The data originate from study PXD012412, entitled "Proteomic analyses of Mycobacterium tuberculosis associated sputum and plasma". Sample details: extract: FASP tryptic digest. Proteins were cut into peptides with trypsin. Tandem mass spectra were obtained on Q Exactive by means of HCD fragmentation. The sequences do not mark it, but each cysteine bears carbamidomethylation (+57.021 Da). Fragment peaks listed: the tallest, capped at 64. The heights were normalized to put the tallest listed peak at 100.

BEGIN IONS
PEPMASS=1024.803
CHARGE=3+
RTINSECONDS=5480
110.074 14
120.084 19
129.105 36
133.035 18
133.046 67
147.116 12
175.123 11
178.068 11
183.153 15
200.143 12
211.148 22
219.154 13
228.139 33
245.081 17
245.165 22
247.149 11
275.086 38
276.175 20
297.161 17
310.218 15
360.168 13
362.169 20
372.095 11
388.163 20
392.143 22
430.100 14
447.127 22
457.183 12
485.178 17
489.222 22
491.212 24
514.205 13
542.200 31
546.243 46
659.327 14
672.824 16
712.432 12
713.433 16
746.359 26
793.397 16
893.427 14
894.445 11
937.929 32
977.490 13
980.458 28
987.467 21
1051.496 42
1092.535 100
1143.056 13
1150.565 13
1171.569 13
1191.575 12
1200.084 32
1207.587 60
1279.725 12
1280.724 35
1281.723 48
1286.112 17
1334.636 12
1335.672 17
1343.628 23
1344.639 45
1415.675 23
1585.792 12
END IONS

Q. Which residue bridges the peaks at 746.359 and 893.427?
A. It works out to 147.068, which fits phenylalanine (F) (residue mass 147.068).

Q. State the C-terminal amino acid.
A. R, that is, arginine.

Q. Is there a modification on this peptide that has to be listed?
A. No modifications to list.

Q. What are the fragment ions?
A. 1092.535 y21++ | 1207.587 y12+ | 546.243 y5+ | 1344.639 y13+ | 1051.496 y10+ | 937.929 y18++ | 1200.084 y24++ | 542.200 b6-NH3+ | 980.458 y9+ | 746.359 y7+ | 1415.675 y14+ | 447.127 internal-CNGD | 489.222 y4+ | 987.467 y19++ | 388.163 b4+ | 1286.112 y26++ | 485.178 b5-NH3+ | 672.824 y13++ | 793.397 y16++ | 893.427 y8+ | 659.327 y6+ | 360.168 a4+ | 1150.565 y11+ | 1143.056 y22++ | 1171.569 y23++ | 1191.575 y24-NH3++ | 1585.792 y16+

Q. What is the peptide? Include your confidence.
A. GGICNGDGGTPLVCEGLAHGVASFSLGPCGR
Probability: 99%